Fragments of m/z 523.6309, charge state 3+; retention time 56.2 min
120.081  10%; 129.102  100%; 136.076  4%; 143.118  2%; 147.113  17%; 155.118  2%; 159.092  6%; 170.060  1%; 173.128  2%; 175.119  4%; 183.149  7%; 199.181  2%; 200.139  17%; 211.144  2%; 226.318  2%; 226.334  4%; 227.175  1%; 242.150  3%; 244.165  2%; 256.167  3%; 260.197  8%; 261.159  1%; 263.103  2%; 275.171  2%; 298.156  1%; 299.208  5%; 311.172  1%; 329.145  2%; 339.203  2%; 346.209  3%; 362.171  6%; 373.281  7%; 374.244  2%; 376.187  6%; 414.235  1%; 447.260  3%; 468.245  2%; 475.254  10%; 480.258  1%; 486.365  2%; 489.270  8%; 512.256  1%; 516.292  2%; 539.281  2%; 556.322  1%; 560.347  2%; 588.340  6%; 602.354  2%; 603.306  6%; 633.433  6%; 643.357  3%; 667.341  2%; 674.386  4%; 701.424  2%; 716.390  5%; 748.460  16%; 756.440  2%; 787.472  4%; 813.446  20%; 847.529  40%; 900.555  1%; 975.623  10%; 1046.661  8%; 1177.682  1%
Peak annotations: y1 at 147.113; y2 at 275.171; y3 at 346.209; y4 at 475.254; y5 at 603.306; y6 at 716.390; y7 at 813.446; b4 at 556.322; b5 at 643.357; b6 at 756.440; y1-H2O at 129.102; b2-NH3 at 298.156; immonium W at 159.092
Proposed peptides: {"WKQLSLPLQEAQK": "99%"}
Mods: none
Formula: C72H117N19O20
Residues whose order the peaks leave open: W1-L4
Further peaks fit a co-eluting peptide: AKVDFILLK, 2+, precursor 523.83. Ions: b2 at 200.139; y2 at 260.197; b3 at 299.208; y3 at 373.281; b4 at 414.235; y4 at 486.365; y5 at 633.433; b6 at 674.386; y6 at 748.460; b7 at 787.472; y7 at 847.529; b8 at 900.555; y8 at 975.623

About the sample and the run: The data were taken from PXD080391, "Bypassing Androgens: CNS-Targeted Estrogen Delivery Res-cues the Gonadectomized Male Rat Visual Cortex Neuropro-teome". In terms of species, the sample is from Rattus norvegicus. Recorded for this sample: strain: Brown Norway; material: visual cortex; treatment: orchiectomy. The proteins had been digested by trypsin. Instrument for these spectra: Orbitrap Exploris 480.